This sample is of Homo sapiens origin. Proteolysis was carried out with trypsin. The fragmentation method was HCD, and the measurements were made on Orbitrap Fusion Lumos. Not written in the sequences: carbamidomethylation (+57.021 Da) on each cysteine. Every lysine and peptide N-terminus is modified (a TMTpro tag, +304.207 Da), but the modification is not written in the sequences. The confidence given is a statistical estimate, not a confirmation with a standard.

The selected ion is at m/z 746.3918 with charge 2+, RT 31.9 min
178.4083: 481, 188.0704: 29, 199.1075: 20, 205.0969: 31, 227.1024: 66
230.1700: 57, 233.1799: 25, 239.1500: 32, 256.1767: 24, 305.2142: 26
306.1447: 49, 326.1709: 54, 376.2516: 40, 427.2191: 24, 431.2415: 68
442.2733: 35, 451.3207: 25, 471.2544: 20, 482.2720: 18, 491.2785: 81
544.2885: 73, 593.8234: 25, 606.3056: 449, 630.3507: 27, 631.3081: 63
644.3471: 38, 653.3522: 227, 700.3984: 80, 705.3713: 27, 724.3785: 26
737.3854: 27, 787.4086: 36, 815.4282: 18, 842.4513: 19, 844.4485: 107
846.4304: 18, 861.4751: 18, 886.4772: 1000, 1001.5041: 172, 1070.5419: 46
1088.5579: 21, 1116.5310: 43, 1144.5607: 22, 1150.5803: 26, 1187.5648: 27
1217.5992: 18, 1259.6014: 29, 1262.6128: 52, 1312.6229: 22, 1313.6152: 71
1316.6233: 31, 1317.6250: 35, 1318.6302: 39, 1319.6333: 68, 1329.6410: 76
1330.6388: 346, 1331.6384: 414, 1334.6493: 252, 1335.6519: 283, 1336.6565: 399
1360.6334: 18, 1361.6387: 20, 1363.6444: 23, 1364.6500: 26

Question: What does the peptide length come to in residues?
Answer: Its length is 10 residues.

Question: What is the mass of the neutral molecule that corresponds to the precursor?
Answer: Result 1490.769 Da; calc: (m/z − 1.00728) × 2.

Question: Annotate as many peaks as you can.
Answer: 205.0969: y1+ +W; 306.1447: y2+ +T; 631.3081: y5+ +PEV; 787.4086: y6+ +R; 886.4772: y7+ +V; 1001.5041: y8+ +D; 1116.5310: y9+ +D; 376.2516: b1+ +A; 491.2785: b2+ +D; 606.3056: b3+ +D; 705.3713: b4+ +V; 861.4751: b5+ +R; 431.2415: b5++; 544.2885: b7++ +PE; 593.8234: b8++ +V; 644.3471: b9++ +T; 844.4485: b5-NH3+; 471.2544: b6-NH3++; 1070.5419: b7-NH3+; 737.3854: parent-H2O++; 326.1709: internal PEV; 427.2191: internal PEVT; 482.2720: internal VRPE; 305.2142: tag ion

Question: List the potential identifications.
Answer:
1. ADDVRPEVTW | 0.99